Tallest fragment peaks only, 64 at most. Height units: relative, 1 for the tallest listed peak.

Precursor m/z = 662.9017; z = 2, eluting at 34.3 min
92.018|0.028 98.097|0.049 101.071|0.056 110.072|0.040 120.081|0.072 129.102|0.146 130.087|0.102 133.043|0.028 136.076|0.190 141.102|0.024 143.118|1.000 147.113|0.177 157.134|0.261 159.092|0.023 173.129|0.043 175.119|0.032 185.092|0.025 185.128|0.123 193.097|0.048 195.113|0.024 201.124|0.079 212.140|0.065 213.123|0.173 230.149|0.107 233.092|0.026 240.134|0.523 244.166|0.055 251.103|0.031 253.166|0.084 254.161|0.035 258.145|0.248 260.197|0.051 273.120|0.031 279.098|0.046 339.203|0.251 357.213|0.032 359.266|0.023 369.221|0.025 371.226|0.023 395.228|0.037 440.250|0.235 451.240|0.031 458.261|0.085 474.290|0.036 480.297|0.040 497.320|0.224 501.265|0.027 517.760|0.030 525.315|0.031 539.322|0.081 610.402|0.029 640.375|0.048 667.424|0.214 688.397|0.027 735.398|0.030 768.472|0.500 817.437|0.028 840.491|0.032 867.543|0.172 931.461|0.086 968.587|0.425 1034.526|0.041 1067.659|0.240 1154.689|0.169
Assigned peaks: y(1) +K at 147.113, y(2) +P at 244.166, y(4) +PR at 497.320, y(5) +I at 610.402, y(6) +G at 667.424, y(7) +T at 768.472, y(8) +V at 867.543, y(9) +T at 968.587, y(10) +V at 1067.659, y(11) +S at 1154.689, b(2) +[Carbamidomethyl]-LS at 258.145, b(3) +V at 357.213, b(4) +T at 458.261, y(1)-H2O at 129.102, y(1)-NH3 at 130.087, y(4)-NH3 at 480.297, b(2)-H2O at 240.134, b(3)-H2O at 339.203, b(4)-H2O at 440.250, b(5)-H2O at 539.322, a(1) at 143.118, a(2) at 230.149, internal VT-CO at 173.129, internal VT at 201.124, internal PR at 254.161, internal VTGI at 371.226
Best hit: [Carbamidomethyl]-LSVTVTGIPRPK (prob. 85%)
PTMs: carbamidomethylation on the N-terminus
Error: +1.1 ppm
Intensity explained: 72%
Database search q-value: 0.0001
Observed mass: 1323.789 Da
Residues whose order the peaks leave open: P9-R10

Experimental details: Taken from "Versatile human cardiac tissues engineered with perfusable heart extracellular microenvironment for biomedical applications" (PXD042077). The sample is from Sus scrofa domesticus. Sample details: material: decellularized heart extracellular matrix hydrogel. Proteins were digested with trypsin. Acquired on Q Exactive HF with HCD.